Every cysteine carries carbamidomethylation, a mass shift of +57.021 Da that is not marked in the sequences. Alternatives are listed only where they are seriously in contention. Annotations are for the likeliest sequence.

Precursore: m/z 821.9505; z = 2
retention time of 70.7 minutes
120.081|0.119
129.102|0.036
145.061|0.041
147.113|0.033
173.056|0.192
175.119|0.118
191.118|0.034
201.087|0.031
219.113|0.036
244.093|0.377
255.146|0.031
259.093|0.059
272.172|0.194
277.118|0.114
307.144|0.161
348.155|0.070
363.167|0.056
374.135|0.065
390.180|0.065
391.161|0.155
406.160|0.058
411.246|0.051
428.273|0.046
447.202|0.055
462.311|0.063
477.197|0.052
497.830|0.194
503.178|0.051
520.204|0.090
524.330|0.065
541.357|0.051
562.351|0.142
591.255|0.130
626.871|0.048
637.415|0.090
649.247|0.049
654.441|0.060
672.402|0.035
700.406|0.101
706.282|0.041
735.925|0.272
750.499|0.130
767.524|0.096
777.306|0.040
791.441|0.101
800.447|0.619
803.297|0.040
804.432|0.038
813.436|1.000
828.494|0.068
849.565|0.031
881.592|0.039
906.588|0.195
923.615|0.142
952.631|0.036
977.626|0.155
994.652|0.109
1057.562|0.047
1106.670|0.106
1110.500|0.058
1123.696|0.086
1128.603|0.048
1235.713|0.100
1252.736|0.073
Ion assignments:
m/z 175.119: y1 +R
m/z 272.172: y2 +P
m/z 428.273: y3 +R
m/z 541.357: y4 +L
m/z 654.441: y5 +L
m/z 767.524: y6 +L
m/z 923.615: y8 +GV
m/z 462.311: y8^2
m/z 994.652: y9 +A
m/z 497.830: y9^2
m/z 1123.696: y10 +E
m/z 562.351: y10^2
m/z 1252.736: y11 +E
m/z 626.871: y11^2
m/z 700.406: y12^2 +F
m/z 735.925: y13^2 +A
m/z 173.056: b1 +(carb)-E
m/z 244.093: b2 +A
m/z 391.161: b3 +F
m/z 520.204: b4 +E
m/z 649.247: b5 +E
m/z 777.306: b7 +AG
m/z 255.146: y2-17
m/z 411.246: y3-17
m/z 524.330: y4-17
m/z 637.415: y5-17
m/z 750.499: y6-17
m/z 849.565: y7-17
m/z 906.588: y8-17
m/z 977.626: y9-17
m/z 1106.670: y10-17
m/z 1235.713: y11-17
m/z 145.061: a1
m/z 363.167: a3
m/z 813.436: p-17^2
m/z 191.118: AF-28 internal
m/z 201.087: EA internal
m/z 219.113: AF internal
m/z 259.093: EE internal
m/z 277.118: FE internal
m/z 348.155: AFE internal
m/z 406.160: FEE internal
m/z 477.197: AFEE internal
m/z 120.081: imm. F
Rank 1: (carb)-EAFEEAGVLLLRPR (confidence 99%)
Mods: carbamylation on the N-terminus; Chemical formula: C73H119N21O22; Monoisotopic mass: 1641.8839 Da; Error: +1.6 ppm; Bond coverage: 13 of 13; Source protein: Acyl-coenzyme A diphosphatase NUDT19 (NUDT19, A8MXV4); Residues: 131-144; Precursor neutral mass: 1641.886 Da

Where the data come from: Sample source (organism): Homo sapiens. Sample details: clinical group: histologically normal; time: adult; material: CD4+ T cells; extract: basic reversed-phase peptide fractionation; method: basic reversed-phase fractionation, LTQ Orbitrap Elite; fraction: 19. Proteins were subjected to digestion with trypsin. Fragmentation = HCD.